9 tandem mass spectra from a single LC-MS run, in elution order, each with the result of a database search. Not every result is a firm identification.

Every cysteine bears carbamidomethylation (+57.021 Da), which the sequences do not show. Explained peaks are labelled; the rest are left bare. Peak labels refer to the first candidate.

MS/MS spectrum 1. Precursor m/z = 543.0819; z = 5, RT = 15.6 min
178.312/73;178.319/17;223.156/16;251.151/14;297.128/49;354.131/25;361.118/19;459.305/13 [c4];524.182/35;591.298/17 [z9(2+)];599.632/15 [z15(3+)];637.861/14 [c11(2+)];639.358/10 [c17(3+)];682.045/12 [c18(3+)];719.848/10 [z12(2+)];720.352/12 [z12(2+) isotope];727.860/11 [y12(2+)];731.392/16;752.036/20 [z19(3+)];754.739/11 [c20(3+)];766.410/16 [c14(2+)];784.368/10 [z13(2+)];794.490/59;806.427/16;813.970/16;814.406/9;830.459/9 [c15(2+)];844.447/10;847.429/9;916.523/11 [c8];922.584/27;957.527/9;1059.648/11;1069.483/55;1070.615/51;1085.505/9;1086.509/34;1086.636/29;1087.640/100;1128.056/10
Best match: RVVSSIEQKTEGAEKKQQM[+15.9949]AREY - 90%
Chemical formula: C113H191N35O40S
Calculated mass: 2710.3708 Da
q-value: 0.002
From protein: 14-3-3 protein zeta/delta (YWHAZ, P63104)
Protein's organism: Homo sapiens
Measured neutral mass: 2710.373 Da

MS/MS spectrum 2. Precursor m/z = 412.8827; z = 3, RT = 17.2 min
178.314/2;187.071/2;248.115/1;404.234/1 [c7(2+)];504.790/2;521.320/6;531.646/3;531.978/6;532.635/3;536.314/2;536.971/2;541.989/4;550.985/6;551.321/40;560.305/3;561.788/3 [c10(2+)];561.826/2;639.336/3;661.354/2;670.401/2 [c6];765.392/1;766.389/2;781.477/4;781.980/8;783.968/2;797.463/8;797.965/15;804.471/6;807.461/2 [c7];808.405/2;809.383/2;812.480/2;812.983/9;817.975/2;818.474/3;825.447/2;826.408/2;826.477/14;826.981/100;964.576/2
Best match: QASLRPHADEL - 80%
Measured neutral mass: 1235.626 Da

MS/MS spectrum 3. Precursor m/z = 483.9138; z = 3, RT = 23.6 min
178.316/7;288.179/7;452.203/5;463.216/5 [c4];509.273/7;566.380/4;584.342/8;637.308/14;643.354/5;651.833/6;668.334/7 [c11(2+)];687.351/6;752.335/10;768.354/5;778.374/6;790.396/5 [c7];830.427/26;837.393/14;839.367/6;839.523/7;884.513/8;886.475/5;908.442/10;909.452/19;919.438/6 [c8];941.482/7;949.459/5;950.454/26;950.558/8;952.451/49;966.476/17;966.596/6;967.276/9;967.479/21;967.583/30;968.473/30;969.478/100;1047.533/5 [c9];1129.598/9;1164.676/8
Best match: TSQEDLVEKKCL - 70%
Measured neutral mass: 1448.720 Da

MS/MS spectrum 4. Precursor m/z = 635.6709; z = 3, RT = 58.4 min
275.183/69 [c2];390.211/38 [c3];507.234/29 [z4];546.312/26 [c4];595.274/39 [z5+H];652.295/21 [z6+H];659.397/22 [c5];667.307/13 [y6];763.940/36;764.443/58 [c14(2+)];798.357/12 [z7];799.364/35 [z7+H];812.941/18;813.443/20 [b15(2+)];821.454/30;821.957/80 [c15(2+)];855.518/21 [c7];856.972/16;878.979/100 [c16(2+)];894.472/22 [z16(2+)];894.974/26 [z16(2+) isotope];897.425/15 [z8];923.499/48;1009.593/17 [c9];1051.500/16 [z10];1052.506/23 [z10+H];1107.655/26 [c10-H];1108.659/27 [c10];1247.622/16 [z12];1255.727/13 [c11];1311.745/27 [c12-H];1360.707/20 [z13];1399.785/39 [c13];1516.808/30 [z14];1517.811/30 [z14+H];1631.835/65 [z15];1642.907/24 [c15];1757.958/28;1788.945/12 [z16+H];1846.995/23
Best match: TRDRLVPGPVFGSKDNF - 99%
Chemical formula: C85H133N25O25
Calculated mass: 1903.9904 Da
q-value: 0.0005
From protein: Vesicular integral-membrane protein VIP36 (LMAN2, Q12907)
Protein's organism: Homo sapiens
Measured neutral mass: 1903.991 Da

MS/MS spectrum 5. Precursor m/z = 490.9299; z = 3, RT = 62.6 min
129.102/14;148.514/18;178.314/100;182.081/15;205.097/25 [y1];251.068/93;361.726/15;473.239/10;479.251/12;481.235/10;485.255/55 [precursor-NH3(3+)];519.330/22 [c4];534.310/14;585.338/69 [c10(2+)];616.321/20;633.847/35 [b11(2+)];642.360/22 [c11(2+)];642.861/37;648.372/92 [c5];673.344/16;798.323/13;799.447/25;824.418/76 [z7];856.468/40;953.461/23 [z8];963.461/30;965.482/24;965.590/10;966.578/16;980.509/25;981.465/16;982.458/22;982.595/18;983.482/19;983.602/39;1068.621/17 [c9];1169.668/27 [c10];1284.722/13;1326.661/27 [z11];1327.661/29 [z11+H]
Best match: KYPIEHGIITNW - 98%
Chemical formula: C70H103N17O18
Calculated mass: 1469.7667 Da
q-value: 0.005
Measured neutral mass: 1469.768 Da

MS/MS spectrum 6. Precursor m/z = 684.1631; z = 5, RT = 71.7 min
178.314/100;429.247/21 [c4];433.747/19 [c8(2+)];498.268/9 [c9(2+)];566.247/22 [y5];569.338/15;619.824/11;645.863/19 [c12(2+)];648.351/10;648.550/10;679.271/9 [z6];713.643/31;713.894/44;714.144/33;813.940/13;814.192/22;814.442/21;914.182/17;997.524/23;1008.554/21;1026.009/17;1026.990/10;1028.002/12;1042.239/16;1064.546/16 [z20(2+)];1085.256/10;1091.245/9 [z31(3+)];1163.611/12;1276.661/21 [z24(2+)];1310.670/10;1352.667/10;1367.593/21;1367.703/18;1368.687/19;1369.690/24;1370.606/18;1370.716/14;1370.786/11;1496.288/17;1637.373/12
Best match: EKPGSPPREVVPRPRPGVTEATITGLEPGTEY - 60%
Measured neutral mass: 3415.779 Da

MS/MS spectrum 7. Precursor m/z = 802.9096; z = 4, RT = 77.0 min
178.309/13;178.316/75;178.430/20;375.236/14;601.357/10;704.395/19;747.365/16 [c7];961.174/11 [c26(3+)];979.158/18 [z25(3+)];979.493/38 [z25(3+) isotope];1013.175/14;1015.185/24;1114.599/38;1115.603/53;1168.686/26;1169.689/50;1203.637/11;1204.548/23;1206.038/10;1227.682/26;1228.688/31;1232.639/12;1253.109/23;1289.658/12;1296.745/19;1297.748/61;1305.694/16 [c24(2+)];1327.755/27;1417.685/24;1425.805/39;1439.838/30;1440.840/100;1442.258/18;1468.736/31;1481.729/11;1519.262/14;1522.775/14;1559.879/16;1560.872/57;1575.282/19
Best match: VGTDDKNSVNHVIHIDQPRLGLPSRDYY - 60%
Measured neutral mass: 3207.609 Da

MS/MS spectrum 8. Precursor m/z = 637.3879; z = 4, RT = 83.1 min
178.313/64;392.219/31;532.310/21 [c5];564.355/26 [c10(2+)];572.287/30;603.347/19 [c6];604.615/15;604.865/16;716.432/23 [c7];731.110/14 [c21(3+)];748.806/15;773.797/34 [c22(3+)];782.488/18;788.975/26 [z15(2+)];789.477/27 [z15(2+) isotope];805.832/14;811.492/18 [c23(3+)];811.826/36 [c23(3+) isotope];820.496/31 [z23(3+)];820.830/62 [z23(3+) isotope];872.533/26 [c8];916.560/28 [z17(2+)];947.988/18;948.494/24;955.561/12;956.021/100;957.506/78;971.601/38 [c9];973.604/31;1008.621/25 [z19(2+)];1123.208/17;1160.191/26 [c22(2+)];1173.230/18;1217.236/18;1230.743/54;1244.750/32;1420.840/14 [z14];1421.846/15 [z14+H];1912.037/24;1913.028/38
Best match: ADTVKALRVRRLTVGAAQVPAQLL - 90%
Chemical formula: C112H200N36O31
Calculated mass: 2545.5180 Da
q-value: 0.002
From protein: Monocyte differentiation antigen CD14 (CD14, P08571)
Protein's organism: Homo sapiens
Measured neutral mass: 2545.522 Da

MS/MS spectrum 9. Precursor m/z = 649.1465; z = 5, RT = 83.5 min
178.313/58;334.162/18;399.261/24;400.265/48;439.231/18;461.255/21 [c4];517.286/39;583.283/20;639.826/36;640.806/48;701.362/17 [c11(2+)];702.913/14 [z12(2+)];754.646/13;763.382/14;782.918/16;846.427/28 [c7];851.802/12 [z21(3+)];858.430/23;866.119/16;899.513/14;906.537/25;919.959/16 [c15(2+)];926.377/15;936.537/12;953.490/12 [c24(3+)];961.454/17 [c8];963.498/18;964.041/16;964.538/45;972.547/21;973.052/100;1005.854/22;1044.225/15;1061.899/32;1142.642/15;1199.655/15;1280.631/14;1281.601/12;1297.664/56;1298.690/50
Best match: IVACDNRDQRRDPPQYPVVPVHLDRII - 70%
Measured neutral mass: 3240.696 Da

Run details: The analysed material came from Homo sapiens. Experimental condition: method: Orbitrap Fusion Lumos, chymotrypsin digest, EThcD. Digestion of the proteins employed chymotrypsin. Fragmentation = EThcD.